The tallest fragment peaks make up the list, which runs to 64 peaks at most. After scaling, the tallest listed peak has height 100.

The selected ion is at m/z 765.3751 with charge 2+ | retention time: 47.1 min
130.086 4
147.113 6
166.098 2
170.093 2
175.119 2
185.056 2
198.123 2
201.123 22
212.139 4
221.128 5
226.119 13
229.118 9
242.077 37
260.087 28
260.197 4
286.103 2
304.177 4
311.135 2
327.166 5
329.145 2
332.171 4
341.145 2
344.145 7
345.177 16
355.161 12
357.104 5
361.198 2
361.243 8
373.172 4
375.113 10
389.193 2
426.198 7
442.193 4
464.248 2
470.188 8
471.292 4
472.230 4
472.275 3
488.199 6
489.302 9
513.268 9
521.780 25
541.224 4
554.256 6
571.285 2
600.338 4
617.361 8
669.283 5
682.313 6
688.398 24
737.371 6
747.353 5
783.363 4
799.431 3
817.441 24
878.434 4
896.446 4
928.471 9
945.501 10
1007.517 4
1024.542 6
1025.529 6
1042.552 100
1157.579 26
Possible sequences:
- GSDIDPQEAQQTLK (prob. 0.99)
Formula: C63H104N18O26; Monoisotopic mass: 1528.7369 Da; Precursor mass error: -0.8 ppm; Share of listed intensity explained: 83%; Bonds covered: 11 of 13
Peaks accounted for:
130.086 4 y1-NH3
147.113 6 y1
166.098 2 unassigned
170.093 2 unassigned
175.119 2 unassigned
185.056 2 unassigned
198.123 2 int(PQ-CO)
201.123 22 int(DI-CO)
212.139 4 unassigned
221.128 5 unassigned
226.119 13 int(PQ)
229.118 9 int(DI)
242.077 37 b3-H2O
260.087 28 b3
260.197 4 y2
286.103 2 unassigned
304.177 4 unassigned
311.135 2 int(QEA-H2O)
327.166 5 unassigned
329.145 2 int(QEA)
332.171 4 unassigned
341.145 2 int(DPQ)
344.145 7 int(DID)
345.177 16 a4
355.161 12 b4-H2O
357.104 5 unassigned
361.198 2 unassigned
361.243 8 y3
373.172 4 b4
375.113 10 unassigned
389.193 2 unassigned
426.198 7 int(PQEA)
442.193 4 unassigned
464.248 2 y8-H2O++
470.188 8 b5-H2O
471.292 4 y4-H2O
472.230 4 unassigned
472.275 3 y4-NH3
488.199 6 b5
489.302 9 y4
513.268 9 y9-NH3++
521.780 25 y9++
541.224 4 unassigned
554.256 6 int(PQEAQ)
571.285 2 unassigned
600.338 4 y5-NH3
617.361 8 y5
669.283 5 unassigned
682.313 6 int(PQEAQQ)
688.398 24 y6
737.371 6 unassigned
747.353 5 unassigned
783.363 4 unassigned
799.431 3 y7-H2O
817.441 24 y7
878.434 4 unassigned
896.446 4 unassigned
928.471 9 y8-NH3
945.501 10 y8
1007.517 4 unassigned
1024.542 6 y9-H2O
1025.529 6 y9-NH3
1042.552 100 y9
1157.579 26 y10

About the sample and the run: The biological material was derived from Cajanus cajan. Leaf proteomes of pod borer susceptible Cajanus cajan and resistant wild relative Cajanus platycarpus are compared after Helicoverpa armigera herbivory. The design likely includes control and herbivore-fed leaves at time points such as 96 h. Sample details: material: leaf. Enzymatic digestion was performed using trypsin. MS used: Q Exactive HF.